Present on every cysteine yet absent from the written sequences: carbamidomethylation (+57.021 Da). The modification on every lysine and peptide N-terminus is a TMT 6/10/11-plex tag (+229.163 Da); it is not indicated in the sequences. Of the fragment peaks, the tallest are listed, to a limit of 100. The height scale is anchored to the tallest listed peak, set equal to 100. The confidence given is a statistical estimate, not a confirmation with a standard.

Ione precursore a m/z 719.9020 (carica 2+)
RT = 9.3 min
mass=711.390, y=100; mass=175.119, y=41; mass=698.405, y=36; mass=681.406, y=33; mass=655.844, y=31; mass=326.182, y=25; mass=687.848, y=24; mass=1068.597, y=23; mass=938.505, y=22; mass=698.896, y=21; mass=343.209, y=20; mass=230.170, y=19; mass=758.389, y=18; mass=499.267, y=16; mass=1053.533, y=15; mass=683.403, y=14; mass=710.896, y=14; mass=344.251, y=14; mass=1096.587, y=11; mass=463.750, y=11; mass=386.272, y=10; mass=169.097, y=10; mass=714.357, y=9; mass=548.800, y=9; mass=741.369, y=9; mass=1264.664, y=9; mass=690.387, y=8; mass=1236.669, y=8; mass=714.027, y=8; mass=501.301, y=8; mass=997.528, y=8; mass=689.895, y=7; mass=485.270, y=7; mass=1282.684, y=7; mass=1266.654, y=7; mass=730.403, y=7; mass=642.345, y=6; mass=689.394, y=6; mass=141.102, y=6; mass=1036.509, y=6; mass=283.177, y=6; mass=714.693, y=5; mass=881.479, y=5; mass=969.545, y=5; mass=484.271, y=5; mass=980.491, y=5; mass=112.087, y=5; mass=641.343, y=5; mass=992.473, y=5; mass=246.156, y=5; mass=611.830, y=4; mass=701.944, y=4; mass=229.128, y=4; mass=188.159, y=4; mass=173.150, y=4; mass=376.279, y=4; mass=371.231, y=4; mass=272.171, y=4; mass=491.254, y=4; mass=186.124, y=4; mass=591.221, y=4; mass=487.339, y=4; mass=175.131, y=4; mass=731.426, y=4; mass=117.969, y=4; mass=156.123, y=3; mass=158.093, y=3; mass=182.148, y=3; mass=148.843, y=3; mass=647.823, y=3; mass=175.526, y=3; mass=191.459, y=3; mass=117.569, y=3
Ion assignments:
112.087,imm R-NH3
141.102,internal PA-CO
158.093,y1-NH3
169.097,internal PA
175.119,y1
229.128,y2-NH3
230.170,tag ion
246.156,y2
326.182,y3-NH3
343.209,y3
386.272,b1
463.750,b7++
484.271,b2-NH3
499.267,b8++
501.301,b2
548.800,b9++
681.406,y7
710.896,prec-H2O++
711.390,prec-NH3++
741.369,b5-NH3
881.479,y9
938.505,y10
980.491,b8-NH3
997.528,b8
1036.509,y11-NH3
1053.533,y11
1068.597,a9
1096.587,b9
First choice: RDGAEPAAVPAR, 99%
Mods: only the fixed ones | Chemical formula: C58[13C]4H104N19[15N]O19 | Precursor mass error: +0.2 ppm | Bond coverage: 9 of 11 | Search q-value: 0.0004 | Organism: Gallus gallus | Order taken from the database: A4-E5, P6-A7

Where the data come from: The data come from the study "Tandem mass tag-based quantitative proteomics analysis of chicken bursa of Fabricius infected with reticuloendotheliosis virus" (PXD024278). Sample organism: Gallus gallus. The sample: strain: specific-pathogen-free chicken; material: bursa of Fabricius; fraction: 5. The sample was digested using trypsin. Fragmentation: HCD; instrument: Q Exactive Plus.